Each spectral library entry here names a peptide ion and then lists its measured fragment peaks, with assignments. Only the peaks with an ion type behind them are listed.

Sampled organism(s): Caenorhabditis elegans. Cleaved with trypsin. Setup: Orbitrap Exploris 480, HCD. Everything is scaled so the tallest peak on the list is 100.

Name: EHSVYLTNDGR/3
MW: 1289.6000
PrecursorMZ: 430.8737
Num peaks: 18
136.075 92 imm. Y
175.118 22 y1
232.139 73 y2
249.097 33 b2-H2O
267.108 26 b2
336.129 13 b3-H2O
347.165 30 y3
354.139 18 b3
435.198 34 b4-H2O
444.182 12 y4-NH3
453.206 29 b4
461.209 66 y4
562.255 100 y5
588.270 17 a5
598.266 22 b5-H2O
616.266 57 b5
675.332 15 y6
729.352 20 b6
Certainty: 99%

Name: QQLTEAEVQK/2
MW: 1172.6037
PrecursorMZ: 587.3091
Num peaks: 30
129.101 16 y1-H2O
130.085 11 y1-NH3
147.112 24 y1
215.138 7 int(LT)
228.133 11 int(VQ)
231.096 7 int(TE)
239.112 24 b2-H2O
240.096 54 b2-NH3
257.124 21 b2
257.160 16 y2-H2O
258.144 21 y2-NH3
275.170 24 y2
330.128 5 int(EAE)
352.197 8 b3-H2O
353.179 12 b3-NH3
370.207 6 b3
374.237 21 y3
454.231 11 b4-NH3
503.285 12 y4
574.317 42 y5
578.300 100 parent-H2O++
582.284 7 b5-H2O
653.320 6 b6-H2O
685.350 7 y6-H2O
703.359 40 y6
782.361 29 b7-H2O
804.404 66 y7
881.428 19 b8-H2O
917.490 46 y8
1009.487 9 b9-H2O
Certainty: 99%

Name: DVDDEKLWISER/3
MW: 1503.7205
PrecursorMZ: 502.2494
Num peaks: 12
159.091 8 imm. W
175.118 27 y1
187.107 100 a2
197.090 9 b2-H2O
215.102 13 b2
391.195 20 y3
504.273 22 y4
530.791 7 y8++
601.282 8 b10++
645.822 25 y10++
690.350 36 y5
803.436 27 y6
Certainty: 99%

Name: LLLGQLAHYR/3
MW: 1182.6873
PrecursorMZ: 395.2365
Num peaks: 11
175.118 33 y1
186.087 36 int(GQ)
199.179 100 a2
299.168 30 int(LGQ)
338.181 24 y2
422.722 54 y7++
475.238 27 y3
479.265 47 y8++
546.276 60 y4
659.358 61 y5
844.431 53 y7
Certainty: 99%